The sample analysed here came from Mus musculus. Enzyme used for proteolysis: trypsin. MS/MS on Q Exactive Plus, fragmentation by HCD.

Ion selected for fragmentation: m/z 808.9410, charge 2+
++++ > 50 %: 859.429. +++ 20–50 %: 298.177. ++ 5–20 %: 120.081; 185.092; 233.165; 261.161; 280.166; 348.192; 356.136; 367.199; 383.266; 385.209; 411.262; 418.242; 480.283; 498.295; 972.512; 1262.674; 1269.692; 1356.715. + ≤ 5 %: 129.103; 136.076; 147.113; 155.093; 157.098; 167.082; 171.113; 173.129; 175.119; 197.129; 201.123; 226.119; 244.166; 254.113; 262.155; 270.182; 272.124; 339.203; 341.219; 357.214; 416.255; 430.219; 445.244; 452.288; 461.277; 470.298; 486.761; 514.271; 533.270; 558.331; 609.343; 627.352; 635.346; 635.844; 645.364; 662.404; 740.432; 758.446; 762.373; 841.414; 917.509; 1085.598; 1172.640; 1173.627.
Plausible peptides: {"FLSPSLLPGTADGVSR": 0.99}
Theoretical neutral mass: 1615.8570 Da | Precursor mass error: +6.5 ppm | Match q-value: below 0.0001 | Neutral mass: 1615.867 Da
Fragment ions: y9 = 859.43, int. LSP = 298.18, y10 = 972.51, y4 = 418.24, a2 = 233.17, imm F = 120.08, b2 = 261.16, y13 = 1269.69, int. LSP-18 = 280.17, int. PSLL = 411.26, int. SP = 185.09, y14 = 1356.72, int. LSPS = 385.21, b3 = 348.19, y12 = 1172.64, int. LS = 201.12, y8 = 762.37, int. SPS-18 = 254.11, y11 = 1085.60, y9^2 = 430.22, b6-18 = 627.35, b6 = 645.36, int. GV-28 = 129.10, y1 = 175.12, int. SPS = 272.12, int. SP-18 = 167.08, y13^2+i = 635.84, b7 = 758.45, y13^2 = 635.35, int. GV = 157.10, y9-18 = 841.41, b7-18 = 740.43, y2 = 262.16, y5 = 533.27, int. LS-28 = 173.13, b4 = 445.24, y10^2 = 486.76, b5-18 = 514.27